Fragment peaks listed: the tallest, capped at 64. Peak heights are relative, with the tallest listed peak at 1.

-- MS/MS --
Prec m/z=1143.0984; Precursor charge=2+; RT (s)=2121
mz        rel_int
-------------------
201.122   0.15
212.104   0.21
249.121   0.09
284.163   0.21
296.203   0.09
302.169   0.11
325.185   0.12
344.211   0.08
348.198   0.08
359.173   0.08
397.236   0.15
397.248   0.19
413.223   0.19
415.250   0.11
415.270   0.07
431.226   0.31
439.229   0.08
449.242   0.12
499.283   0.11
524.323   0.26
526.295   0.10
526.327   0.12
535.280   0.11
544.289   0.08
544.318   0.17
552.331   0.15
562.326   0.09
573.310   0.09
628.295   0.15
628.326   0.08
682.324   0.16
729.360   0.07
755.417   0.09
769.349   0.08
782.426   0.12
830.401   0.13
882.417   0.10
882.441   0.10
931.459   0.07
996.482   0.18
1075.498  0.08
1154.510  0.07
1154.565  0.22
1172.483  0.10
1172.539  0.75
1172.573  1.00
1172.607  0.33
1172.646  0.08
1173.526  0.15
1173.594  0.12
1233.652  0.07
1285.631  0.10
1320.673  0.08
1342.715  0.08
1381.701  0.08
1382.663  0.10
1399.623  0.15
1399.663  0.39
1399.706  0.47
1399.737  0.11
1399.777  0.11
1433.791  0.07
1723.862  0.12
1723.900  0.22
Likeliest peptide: LSITFPNIGGLPGSTTTHSLNSA
Confidence in the match: very strong, 98%
Calculated monoisotopic mass: 2284.1699 Da | Mass error: +5.4 ppm | Bonds covered: 11 of 22 | Precursor neutral mass: 2284.182 Da | Order not fixed by the main ion series: L1-S2, I3-T4, P6-I8, G13-S14, H18-A23
Ion assignments: 1172.539 is y12, 1399.663 is y15, 1154.565 is y12-H2O, 397.248 is b4-H2O, 544.318 is b5-H2O, 628.295 is y6, 201.122 is b2, 830.401 is y8, 1723.862 is y18, 325.185 is internal PNI, 415.250 is b4, 302.169 is internal SIT, 1285.631 is y13, 1382.663 is y15-NH3, 562.326 is b5, 755.417 is b7-H2O, 1075.498 is y11, 439.229 is internal THSL, 931.459 is y9, 729.360 is y7

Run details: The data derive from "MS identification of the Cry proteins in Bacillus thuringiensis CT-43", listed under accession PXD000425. Material from Bacillus thuringiensis was analysed. Conditions of this sample: strain: CT-43. Digest: trypsin.